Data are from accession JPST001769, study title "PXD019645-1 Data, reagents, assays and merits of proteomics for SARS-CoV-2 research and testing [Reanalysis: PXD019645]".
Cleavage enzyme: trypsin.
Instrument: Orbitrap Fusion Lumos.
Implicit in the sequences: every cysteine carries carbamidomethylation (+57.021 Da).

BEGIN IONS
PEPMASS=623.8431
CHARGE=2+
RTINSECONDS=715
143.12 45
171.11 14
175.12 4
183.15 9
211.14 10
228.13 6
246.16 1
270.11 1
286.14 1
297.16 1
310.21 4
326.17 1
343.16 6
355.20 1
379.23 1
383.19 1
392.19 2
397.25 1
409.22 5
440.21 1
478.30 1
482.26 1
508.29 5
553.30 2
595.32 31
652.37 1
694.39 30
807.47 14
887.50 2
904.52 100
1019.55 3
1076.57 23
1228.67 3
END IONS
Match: GIGDPLVSVYAR
Probability: 99%
Alternatives: -
Monoisotopic mass: 1245.6717 Da
Mass error: -0.1 ppm
Explained intensity: 97%
Backbone bonds with an ion: 10 of 11
Measured neutral mass: 1245.672 Da
Fragment ions:
* 904.52 = y8
* 143.12 = a2
* 595.32 = y5
* 694.39 = y6
* 1076.57 = y10
* 171.11 = b2
* 807.47 = y7
* 211.14 = internal-PL
* 183.15 = internal-PL-CO
* 343.16 = b4
* 228.13 = b3
* 409.22 = y3
* 508.29 = y4
* 310.21 = internal-PLV
* 175.12 = y1
* 1019.55 = y9
* 887.50 = y8-NH3
* 392.19 = y3-NH3
* 553.30 = b6
* 270.11 = internal-GDP
* 286.14 = internal-IGD
* 440.21 = b5
* 652.37 = b7
* 383.19 = internal-IGDP
* 246.16 = y2
* 326.17 = internal-DPL